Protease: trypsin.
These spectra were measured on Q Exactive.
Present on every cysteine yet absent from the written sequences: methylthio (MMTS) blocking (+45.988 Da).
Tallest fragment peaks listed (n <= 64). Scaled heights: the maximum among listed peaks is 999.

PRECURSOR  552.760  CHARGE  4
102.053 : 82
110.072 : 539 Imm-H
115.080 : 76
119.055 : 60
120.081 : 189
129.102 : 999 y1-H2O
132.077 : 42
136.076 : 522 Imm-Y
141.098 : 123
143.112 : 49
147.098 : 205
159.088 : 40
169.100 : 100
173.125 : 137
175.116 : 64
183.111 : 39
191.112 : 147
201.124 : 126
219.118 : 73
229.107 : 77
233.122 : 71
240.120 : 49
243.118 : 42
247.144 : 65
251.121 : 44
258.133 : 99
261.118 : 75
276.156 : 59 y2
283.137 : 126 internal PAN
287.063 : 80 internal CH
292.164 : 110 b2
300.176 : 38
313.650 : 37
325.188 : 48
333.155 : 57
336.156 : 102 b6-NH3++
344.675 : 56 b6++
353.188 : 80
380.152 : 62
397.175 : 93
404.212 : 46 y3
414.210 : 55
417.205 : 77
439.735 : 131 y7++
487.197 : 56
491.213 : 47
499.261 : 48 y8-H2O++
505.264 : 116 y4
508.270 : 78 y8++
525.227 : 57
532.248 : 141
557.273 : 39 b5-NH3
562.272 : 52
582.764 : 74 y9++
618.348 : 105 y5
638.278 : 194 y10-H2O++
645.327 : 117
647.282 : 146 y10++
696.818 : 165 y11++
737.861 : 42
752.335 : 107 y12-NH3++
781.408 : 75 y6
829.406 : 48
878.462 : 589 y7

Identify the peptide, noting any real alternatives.
YKPANNQVECHPYLTQEK
Confidence: 0.99